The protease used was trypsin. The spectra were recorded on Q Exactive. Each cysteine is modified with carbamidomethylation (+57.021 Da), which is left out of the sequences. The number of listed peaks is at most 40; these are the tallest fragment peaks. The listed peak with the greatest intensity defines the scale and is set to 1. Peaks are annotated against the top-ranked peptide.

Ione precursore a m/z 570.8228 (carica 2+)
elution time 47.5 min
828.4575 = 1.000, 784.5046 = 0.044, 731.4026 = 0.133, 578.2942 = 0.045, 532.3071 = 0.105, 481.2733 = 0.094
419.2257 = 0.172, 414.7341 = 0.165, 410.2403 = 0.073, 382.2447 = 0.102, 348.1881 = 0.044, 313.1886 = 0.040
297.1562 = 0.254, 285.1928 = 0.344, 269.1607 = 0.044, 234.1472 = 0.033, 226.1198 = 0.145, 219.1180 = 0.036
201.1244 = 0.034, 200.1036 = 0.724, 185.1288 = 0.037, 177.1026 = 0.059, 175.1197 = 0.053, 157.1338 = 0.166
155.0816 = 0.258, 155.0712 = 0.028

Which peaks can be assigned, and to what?
234.1472 -> y2 +SK | 348.1881 -> y3 +N | 419.2257 -> y4 +A | 532.3071 -> y5 +I | 731.4026 -> y8 +GAA | 828.4575 -> y9 +P | 414.7341 -> y9++ | 200.1036 -> b3 +AGA | 313.1886 -> b4 +I | 410.2403 -> b5 +P | 285.1928 -> a4 | 382.2447 -> a5 | 155.0816 -> int. PG | 157.1338 -> int. AI-CO | 185.1288 -> int. AI | 226.1198 -> int. PGA | 297.1562 -> int. PGAA

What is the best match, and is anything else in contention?
AGAIPGAAIANSK [0.99]

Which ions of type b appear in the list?
b3, b4 and b5.